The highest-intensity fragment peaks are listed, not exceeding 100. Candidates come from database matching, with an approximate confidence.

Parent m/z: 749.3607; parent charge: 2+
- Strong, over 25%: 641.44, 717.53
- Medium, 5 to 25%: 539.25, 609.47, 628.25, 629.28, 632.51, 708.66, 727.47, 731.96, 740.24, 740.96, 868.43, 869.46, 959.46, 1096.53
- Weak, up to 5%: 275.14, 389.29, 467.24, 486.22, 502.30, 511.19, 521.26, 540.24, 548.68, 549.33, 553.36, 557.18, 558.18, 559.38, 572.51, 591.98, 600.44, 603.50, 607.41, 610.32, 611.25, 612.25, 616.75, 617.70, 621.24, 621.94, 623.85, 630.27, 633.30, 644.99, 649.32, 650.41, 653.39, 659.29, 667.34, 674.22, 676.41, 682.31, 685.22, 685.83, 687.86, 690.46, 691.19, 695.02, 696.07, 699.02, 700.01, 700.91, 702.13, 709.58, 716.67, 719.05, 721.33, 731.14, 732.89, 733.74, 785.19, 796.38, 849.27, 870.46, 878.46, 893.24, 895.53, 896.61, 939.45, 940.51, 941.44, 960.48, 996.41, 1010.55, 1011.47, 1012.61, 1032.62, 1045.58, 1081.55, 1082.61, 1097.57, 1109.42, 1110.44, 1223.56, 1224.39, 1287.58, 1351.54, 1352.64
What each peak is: 389.29: y3 +NKK, 649.32: y5 +FL, 796.38: y6 +M[Oxidation], 959.46: y7 +Y, 1096.53: y8 +H, 641.44: y10^2+ +GQ, 539.25: b5, 849.27: b7 +YM[Oxidation], 996.41: b8 +F, 1109.42: b9 +L, 1223.56: b10 +N, 1351.54: b11 +K, 685.22: b6-NH3, 740.24: precursor-H2O^2+, 540.24: b5 isotope, 650.41: y5 isotope, 960.48: y7 isotope, 1097.57: y8 isotope, 1110.44: b9 isotope, 1224.39: b10 isotope, 1352.64: b11 isotope
First choice: TDGQHYM[Oxidation]FLNKK, probability 99%
Mass error: -0.9 ppm; Intensity explained: 27%; Protein match: Large ribosomal subunit protein eL24-related N-terminal domain-containing protein (CHLRE_09g391097v5, A0A2K3DE61); Neutral mass: 1496.707 Da; Order not fixed by the main ion series: T1-D2, G3-Q4

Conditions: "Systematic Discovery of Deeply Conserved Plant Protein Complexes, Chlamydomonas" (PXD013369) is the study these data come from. Species: Chlamydomonas reinhardtii. Recorded for this sample: run type: fraction series; strain: UTEX 2337 (cell wall-less); material: whole cells; extract: nuclear extract (CelLytic PN kit); method: size exclusion fractionation (BioSep-SEC-s4000), Orbitrap Fusion; fraction: 14. The protein sample was treated with trypsin for digestion. Fragment masses are of low resolution, good to about 0.5 m/z.